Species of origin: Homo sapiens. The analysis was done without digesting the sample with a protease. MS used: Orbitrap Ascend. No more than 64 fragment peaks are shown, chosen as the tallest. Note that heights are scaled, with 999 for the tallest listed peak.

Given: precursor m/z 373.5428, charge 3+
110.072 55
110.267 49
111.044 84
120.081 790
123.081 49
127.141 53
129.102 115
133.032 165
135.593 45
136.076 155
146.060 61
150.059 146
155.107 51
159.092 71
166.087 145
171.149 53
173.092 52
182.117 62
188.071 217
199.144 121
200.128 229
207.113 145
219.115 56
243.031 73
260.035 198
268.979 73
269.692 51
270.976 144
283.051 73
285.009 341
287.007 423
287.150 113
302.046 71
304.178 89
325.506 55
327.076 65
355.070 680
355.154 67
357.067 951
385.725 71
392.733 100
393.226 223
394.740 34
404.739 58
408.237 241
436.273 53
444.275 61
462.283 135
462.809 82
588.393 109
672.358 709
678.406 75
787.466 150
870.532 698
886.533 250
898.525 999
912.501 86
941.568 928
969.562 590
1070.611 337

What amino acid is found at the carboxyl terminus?
The residue is methionine (M).

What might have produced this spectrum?
FRPDRLLAM
Confidence: 95%
Other contenders: none found

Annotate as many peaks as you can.
120.081 imm. F
150.059 y1
287.150 b2-NH3
304.178 b2
393.226 b6^2
672.358 b5
870.532 a7
898.525 b7
941.568 a8
969.562 b8

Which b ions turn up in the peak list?
b2, b5, b6, b7 and b8.

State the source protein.
Cytoplasmic dynein 1 heavy chain 1 (DYNC1H1, Q14204), residues 3996 to 4004.

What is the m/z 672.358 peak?
m/z 672.358 is b5: the first 5 residues (FRPDR), charge 1+.